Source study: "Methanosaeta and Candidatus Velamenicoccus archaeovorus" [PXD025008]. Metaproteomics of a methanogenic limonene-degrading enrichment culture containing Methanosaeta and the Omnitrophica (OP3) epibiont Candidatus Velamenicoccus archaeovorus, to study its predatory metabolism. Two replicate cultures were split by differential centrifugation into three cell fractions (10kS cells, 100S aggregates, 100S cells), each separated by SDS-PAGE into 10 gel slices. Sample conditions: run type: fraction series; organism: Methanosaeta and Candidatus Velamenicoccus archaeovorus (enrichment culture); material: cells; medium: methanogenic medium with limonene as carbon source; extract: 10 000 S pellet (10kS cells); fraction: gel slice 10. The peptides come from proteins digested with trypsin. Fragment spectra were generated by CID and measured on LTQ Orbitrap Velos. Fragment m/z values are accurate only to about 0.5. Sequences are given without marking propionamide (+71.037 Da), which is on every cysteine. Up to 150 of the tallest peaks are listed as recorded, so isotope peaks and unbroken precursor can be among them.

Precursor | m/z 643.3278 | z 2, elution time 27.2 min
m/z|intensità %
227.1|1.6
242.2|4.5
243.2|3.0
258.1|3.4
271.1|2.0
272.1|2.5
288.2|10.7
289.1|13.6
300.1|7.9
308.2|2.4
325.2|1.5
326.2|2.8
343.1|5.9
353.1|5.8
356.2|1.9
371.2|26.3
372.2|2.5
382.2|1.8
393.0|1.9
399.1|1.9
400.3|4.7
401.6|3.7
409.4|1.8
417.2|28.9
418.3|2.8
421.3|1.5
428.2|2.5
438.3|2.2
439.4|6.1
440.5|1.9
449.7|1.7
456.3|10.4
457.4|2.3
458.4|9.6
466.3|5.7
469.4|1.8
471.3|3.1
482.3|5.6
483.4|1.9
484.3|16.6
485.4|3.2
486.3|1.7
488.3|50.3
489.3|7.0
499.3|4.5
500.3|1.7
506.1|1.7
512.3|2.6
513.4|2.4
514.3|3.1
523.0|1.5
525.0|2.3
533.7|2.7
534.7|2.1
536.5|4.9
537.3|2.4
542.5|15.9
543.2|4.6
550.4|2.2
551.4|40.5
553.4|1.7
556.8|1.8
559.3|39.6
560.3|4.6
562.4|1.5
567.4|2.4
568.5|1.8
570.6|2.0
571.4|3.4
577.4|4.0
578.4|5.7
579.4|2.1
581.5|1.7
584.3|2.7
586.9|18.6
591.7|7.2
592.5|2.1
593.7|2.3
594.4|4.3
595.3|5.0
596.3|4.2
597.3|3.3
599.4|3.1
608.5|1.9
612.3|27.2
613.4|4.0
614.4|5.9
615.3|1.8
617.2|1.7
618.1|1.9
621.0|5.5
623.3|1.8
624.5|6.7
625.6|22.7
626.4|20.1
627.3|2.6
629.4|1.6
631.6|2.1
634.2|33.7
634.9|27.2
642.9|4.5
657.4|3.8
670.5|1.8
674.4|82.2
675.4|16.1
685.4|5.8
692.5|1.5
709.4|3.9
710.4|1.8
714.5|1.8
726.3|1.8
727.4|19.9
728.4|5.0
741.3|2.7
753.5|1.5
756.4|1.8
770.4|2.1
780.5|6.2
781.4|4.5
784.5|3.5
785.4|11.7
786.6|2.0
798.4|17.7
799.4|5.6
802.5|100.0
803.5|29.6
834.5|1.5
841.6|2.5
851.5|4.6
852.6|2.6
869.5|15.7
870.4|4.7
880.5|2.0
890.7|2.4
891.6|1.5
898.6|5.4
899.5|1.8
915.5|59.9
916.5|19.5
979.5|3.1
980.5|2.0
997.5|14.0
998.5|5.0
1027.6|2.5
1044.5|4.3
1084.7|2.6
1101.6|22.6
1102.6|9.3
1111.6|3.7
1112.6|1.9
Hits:
#1 LAGELQDAAQGRG (prob. 0.99)
Molecular formula: C52H88N18O20; Calculated mass: 1284.6422 Da; Precursor mass error: -0.9 ppm; Matched intensity: 71%; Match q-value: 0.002; Precursor neutral mass: 1284.641 Da; Specificity: one end was not made by the enzyme
Peak annotations: 242.2 b3, 272.1 y3-17, 289.1 y3, 353.1 b4-18, 371.2 b4, 372.2 b4+i, 417.2 y4, 418.3 y4+i, 456.3 a5, 458.4 y9^2, 466.3 b5-18, 471.3 y5-17, 484.3 b5, 485.4 b5+i, 488.3 y5, 489.3 y5+i, 542.5 y11-18^2, 551.4 y11^2, 559.3 y6, 560.3 y6+i, 586.9 y12^2, 594.4 b6-18, 595.3 b6-17, 612.3 b6, 613.4 b6+i, 634.2 p-18^2, 674.4 y7, 675.4 y7+i, 709.4 b7-18, 727.4 b7, 728.4 b7+i, 780.5 b8-18, 784.5 y8-18, 785.4 y8-17, 786.6 y8-17+i, 798.4 b8, 799.4 b8+i, 802.5 y8, 803.5 y8+i, 851.5 b9-18, 852.6 b9-18+i, 869.5 b9, 870.4 b9+i, 915.5 y9, 916.5 y9+i, 979.5 b10-18, 997.5 b10, 998.5 b10+i, 1044.5 y10, 1101.6 y11, 1102.6 y11+i